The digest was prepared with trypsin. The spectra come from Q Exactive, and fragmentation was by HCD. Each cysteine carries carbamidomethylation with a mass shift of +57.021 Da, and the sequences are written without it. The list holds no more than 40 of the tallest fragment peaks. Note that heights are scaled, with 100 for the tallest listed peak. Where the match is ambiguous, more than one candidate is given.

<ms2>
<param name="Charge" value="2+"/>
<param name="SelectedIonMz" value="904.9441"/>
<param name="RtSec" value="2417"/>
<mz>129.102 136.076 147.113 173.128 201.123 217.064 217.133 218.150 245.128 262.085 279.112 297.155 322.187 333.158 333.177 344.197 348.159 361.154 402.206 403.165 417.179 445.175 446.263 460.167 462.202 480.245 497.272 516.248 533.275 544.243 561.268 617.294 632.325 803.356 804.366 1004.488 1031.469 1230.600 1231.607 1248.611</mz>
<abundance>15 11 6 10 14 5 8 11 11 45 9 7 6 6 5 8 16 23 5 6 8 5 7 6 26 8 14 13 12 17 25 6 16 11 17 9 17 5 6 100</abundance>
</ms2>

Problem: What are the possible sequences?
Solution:
#1 SLM[Oxidation]NVPFVTGDADLDAK [0.99]

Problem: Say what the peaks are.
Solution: 129.10 = y1-H2O+ | 147.11 = y1+ | 173.13 = a2+ | 201.12 = b2+ | 217.13 = PF-CO internal | 218.15 = y2+ | 245.13 = PF internal | 262.09 = M[Oxidation]N internal | 333.18 = y3+ | 344.20 = VPF internal | 348.16 = b3+ | 361.15 = M[Oxidation]NV internal | 445.18 = b4-NH3+ | 446.26 = y4+ | 462.20 = b4+ | 497.27 = b5-CH4SO+ | 533.28 = a5+ | 544.24 = b5-NH3+ | 561.27 = b5+ | 617.29 = PFVTGD internal | 632.33 = y6+ | 804.37 = y8+ | 1004.49 = y10+

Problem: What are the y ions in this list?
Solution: y1, y2, y3, y4, y6, y8 and y10.